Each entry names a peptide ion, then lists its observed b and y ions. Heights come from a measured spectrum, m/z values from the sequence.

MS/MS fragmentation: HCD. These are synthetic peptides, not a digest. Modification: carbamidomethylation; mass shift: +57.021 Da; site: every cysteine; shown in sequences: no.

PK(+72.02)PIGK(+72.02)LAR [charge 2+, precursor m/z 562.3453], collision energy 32
```
175.119;6.3 y1
246.156;1.0 y2
283.171;0.1 b5²⁺
298.176;41.1 b2
359.240;1.0 y3
365.235;0.3 y6²⁺
395.229;0.7 b3
413.761;6.2 y7²⁺
508.313;0.7 b4
513.819;6.5 y8²⁺
559.356;0.5 y4
616.378;8.0 y5
729.462;3.2 y6
765.451;0.4 b6
826.515;100.0 y7
878.535;0.2 b7
949.572;0.1 b8
1026.631;2.9 y8
```

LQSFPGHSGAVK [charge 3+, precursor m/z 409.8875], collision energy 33
```
147.113;65.4 y1
159.113;6.9 y3²⁺
242.150;22.3 b2
246.181;16.1 y2
299.669;24.1 y6²⁺
317.218;8.9 y3
328.180;6.4 y7²⁺
329.182;3.4 b3
374.240;15.5 y4
376.706;99.9 y8²⁺
450.240;5.8 y9²⁺
461.272;44.9 y5
598.331;24.5 y6
655.352;60.5 y7
752.405;100.0 y8
899.473;7.4 y9
```

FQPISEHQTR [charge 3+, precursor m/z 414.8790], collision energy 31
```
138.587;0.1 y2²⁺
175.119;12.3 y1
271.146;6.7 y4²⁺
276.134;30.2 b2
276.167;6.7 y2
335.667;4.2 y5²⁺
379.183;26.9 y6²⁺
404.225;12.8 y3
420.206;0.8 b7²⁺
435.725;18.9 y7²⁺
484.251;79.5 y8²⁺
541.284;29.8 y4
670.327;10.4 y5
757.359;100.0 y6
870.443;20.8 y7
```

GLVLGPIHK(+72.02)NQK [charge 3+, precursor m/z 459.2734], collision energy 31
```
138.089;0.4 y2²⁺
147.113;46.2 y1
171.113;42.3 b2
195.111;1.9 y3²⁺
270.181;22.4 b3
363.698;6.4 y5²⁺
383.265;1.2 b4
389.214;8.6 y3
420.240;8.1 y6²⁺
468.767;33.8 y7²⁺
497.277;100.0 y8²⁺
553.819;55.6 y9²⁺
589.330;16.3 y4
603.354;26.5 y10²⁺
615.354;1.1 b11²⁺
726.389;28.9 y5
936.526;0.8 y7
993.548;13.3 y8
```

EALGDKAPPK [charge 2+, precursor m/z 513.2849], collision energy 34
```
147.113;94.0 y1
201.087;68.8 b2
244.166;51.5 y2
341.218;100.0 y3
371.193;8.2 b4
412.255;14.4 y4
540.350;9.8 y5
655.377;42.8 y6
```

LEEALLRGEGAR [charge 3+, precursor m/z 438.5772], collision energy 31
```
152.092;0.3 y3²⁺
175.119;24.3 y1
243.134;17.5 b2
246.156;0.3 y2
303.178;4.0 y3
372.177;2.6 b3
379.717;3.1 y7²⁺
413.245;0.7 b7²⁺
436.259;7.2 y8²⁺
471.778;20.0 y9²⁺
489.242;6.7 y5
536.299;100.0 y10²⁺
556.298;0.3 b5
600.820;54.7 y11²⁺
882.504;0.2 b8
```

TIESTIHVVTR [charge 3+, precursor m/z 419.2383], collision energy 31
```
175.119;27.8 y1
215.139;54.8 b2
276.167;8.0 y2
306.185;28.5 y5²⁺
344.182;1.6 b3
362.727;7.6 y6²⁺
375.235;17.8 y3
391.706;3.3 b7²⁺
413.251;13.4 y7²⁺
456.767;30.9 y8²⁺
474.303;31.9 y4
490.774;0.7 b9²⁺
521.288;100.0 y9²⁺
532.261;1.7 b5
541.298;0.9 b10²⁺
577.830;1.4 y10²⁺
611.362;47.5 y5
724.446;9.5 y6
782.404;4.2 b7
825.494;4.1 y7
881.473;0.1 b8
912.526;6.6 y8
1041.569;0.6 y9
```

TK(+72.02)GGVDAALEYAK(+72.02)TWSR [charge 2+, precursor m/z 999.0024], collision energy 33
```
175.119;99.1 y1
262.151;12.4 y2
302.171;100.0 b2
359.193;37.4 b3
416.214;27.2 b4
448.230;18.1 y3
549.278;33.3 y4
630.309;11.2 b6
749.394;28.9 y5
820.431;40.5 y6
983.495;61.8 y7
1112.537;50.7 y8
1225.621;46.6 y9
1296.658;32.1 y10
1367.695;33.7 y11
1482.722;36.3 y12
1638.812;14.3 y14
1695.834;26.5 y15
```

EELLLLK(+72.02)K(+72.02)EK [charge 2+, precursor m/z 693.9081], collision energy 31
```
147.113;35.3 y1
259.092;97.4 b2
276.155;16.2 y2
372.177;63.6 b3
395.239;2.6 y5²⁺
451.781;9.1 y6²⁺
476.271;62.3 y3
485.261;24.2 b4
508.324;5.2 y7²⁺
556.334;5.1 b8²⁺
564.866;0.5 y8²⁺
598.345;9.9 b5
676.388;85.3 y4
711.429;0.2 b6
789.472;97.0 y5
902.556;100.0 y6
911.545;1.1 b7
1015.640;55.4 y7
1128.724;12.4 y8
```

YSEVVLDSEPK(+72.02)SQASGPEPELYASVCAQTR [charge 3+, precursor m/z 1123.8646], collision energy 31
```
175.119;57.2 y1
251.103;14.1 b2
276.167;48.5 y2
380.145;45.3 b3
404.225;37.5 y3
475.262;62.8 y4
479.214;100.0 b4
578.282;74.3 b5
635.293;74.3 y5
691.366;30.2 b6
697.840;3.9 y12²⁺
734.361;1.7 y6
762.362;2.2 y13²⁺
803.386;3.7 b14²⁺
806.393;31.2 b7
810.888;8.0 y14²⁺
821.393;3.7 y7
839.399;25.0 y15²⁺
875.413;27.8 b16²⁺
893.425;81.2 b8
918.433;2.5 y17²⁺
1022.468;28.4 b9
1025.979;3.8 y19²⁺
1101.508;7.4 b20²⁺
1119.520;1.6 b10
1126.037;11.0 y20²⁺
1168.578;3.1 y10
1239.582;9.0 b22²⁺
1275.100;4.9 b23²⁺
1319.637;11.7 b11
1340.114;5.5 y24²⁺
1394.673;3.6 y12
1406.669;15.8 b12
1448.166;1.6 b26²⁺
1598.237;10.7 b29²⁺
1605.764;9.6 b14
1677.790;22.9 y15
1692.796;1.1 b15
1749.818;1.1 b16
1975.913;4.5 b18
```

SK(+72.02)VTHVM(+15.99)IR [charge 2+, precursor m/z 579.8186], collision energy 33
```
175.119;19.0 y1
288.155;100.0 b2
288.203;6.9 y2
336.187;11.2 y5²⁺
386.710;17.6 y6²⁺
387.224;24.7 b3
435.238;9.7 y3
436.245;14.6 y7²⁺
488.271;4.6 b4
534.307;23.5 y4
536.303;9.7 y8²⁺
625.330;6.5 b5
671.366;27.9 y5
724.399;6.8 b6
772.413;62.6 y6
871.482;45.3 y7
```

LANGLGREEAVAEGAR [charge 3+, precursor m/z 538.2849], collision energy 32
```
175.119;27.5 y1
185.128;34.4 b2
246.156;0.5 y2
252.132;4.0 y5²⁺
299.171;2.2 b3
301.666;0.7 y6²⁺
303.178;15.7 y3
337.185;0.8 y7²⁺
341.703;2.8 b7²⁺
356.193;7.7 b4
401.706;2.1 y8²⁺
406.225;1.5 b8²⁺
432.220;4.6 y4
466.228;11.2 y9²⁺
503.257;39.4 y5
544.278;8.4 y10²⁺
572.789;19.8 y11²⁺
602.326;9.1 y6
629.331;17.4 y12²⁺
657.842;34.1 y13²⁺
673.363;13.9 y7
684.349;1.1 b14²⁺
714.863;100.0 y14²⁺
719.868;1.5 b15²⁺
750.382;47.2 y15²⁺
940.485;1.2 b9
1011.522;11.9 b10
1110.590;0.5 b11
```

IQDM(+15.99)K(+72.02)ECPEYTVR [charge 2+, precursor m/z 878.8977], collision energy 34
```
175.119;56.2 y1
242.150;21.1 b2
274.187;6.8 y2
357.177;22.8 b3
375.235;24.2 y3
504.212;7.7 b4
538.298;25.2 y4
667.341;5.4 y5
764.394;100.0 y6
```

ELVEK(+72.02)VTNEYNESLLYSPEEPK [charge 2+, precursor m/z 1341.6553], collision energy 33
```
243.134;29.5 b2
244.166;54.3 y2
342.202;14.0 b3
599.304;100.0 y5
686.336;88.3 y6
849.399;30.1 y7
962.483;17.0 y8
1162.599;17.0 y10
1912.881;18.8 y16
```